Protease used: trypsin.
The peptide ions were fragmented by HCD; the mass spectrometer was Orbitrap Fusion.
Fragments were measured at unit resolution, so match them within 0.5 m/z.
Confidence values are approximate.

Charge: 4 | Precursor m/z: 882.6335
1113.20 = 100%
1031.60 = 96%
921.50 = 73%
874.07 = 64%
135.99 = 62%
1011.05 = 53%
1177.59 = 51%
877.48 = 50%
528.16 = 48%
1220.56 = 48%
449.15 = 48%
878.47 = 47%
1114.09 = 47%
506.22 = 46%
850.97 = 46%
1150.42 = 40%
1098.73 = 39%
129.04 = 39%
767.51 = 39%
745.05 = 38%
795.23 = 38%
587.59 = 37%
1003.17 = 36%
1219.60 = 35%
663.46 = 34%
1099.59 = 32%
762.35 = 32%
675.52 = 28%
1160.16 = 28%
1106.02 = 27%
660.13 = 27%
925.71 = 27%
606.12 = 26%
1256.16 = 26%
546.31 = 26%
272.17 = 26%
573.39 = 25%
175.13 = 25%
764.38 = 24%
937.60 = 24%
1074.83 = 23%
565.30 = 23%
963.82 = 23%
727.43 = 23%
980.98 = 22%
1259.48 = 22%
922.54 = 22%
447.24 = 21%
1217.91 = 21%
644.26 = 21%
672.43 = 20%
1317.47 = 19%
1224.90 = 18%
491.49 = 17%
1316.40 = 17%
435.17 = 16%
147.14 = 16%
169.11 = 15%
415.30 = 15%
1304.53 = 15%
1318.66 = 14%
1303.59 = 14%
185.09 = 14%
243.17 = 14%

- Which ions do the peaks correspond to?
  * 1113.20 = y19++
* 1031.60 = y18++
* 921.50 = y16++
* 135.99 = Imm-Y
* 1177.59 = y20++
* 449.15 = b7++
* 506.22 = b8++
* 795.23 = y7+
* 587.59 = b9++
* 1003.17 = y17++
* 762.35 = b12++
* 606.12 = b5+
* 175.13 = y1+
* 727.43 = y12++
* 1259.48 = y21++
* 1317.47 = b21++
* 1316.40 = y22++
* 1304.53 = b10+ isotope
* 1303.59 = b10+

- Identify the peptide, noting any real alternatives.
  HTHDDYQNYEYGYSVSDRQQFVGEFTGER [0.99]

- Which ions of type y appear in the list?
  y1, y7, y12, y16, y17, y18, y19, y20, y21 and y22.

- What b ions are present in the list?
  b5, b7, b8, b9, b10, b12 and b21.

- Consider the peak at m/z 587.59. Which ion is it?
  The peak at m/z 587.59 is b9++: the first 9 residues (HTHDDYQNY), charge 2+.

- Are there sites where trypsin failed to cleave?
  Missed cleavages: 1; C-terminal to R18.